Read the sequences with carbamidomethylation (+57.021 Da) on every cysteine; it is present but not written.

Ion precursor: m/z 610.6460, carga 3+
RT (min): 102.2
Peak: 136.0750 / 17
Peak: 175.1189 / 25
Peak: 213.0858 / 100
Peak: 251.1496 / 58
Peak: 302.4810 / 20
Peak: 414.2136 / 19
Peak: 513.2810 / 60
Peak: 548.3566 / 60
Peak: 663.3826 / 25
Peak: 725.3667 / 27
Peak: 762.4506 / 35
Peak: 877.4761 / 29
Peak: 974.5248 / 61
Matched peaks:
175.12 y1
548.36 y4
663.38 y5
762.45 y6
877.48 y7
974.52 y8
251.15 b2
414.21 b3
513.28 b4
725.37 b6
213.09 int(PD)
136.08 immonium Y
Peptide call: HLYVPDMPDVDLFLR [99%]
Mods: none | Formula: C85H128N20O23S | Backbone bonds with an ion: 10 of 14 | Residues whose order the peaks leave open: H1-L2, P5-D6, L12-L14

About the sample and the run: Sample species: Microbacterium sp. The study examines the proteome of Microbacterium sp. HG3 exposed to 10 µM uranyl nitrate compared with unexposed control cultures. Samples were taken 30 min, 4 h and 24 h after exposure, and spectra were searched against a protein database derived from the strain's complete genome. Recorded for this sample: strain: HG3. The protease used was trypsin. The data come from Q Exactive HF.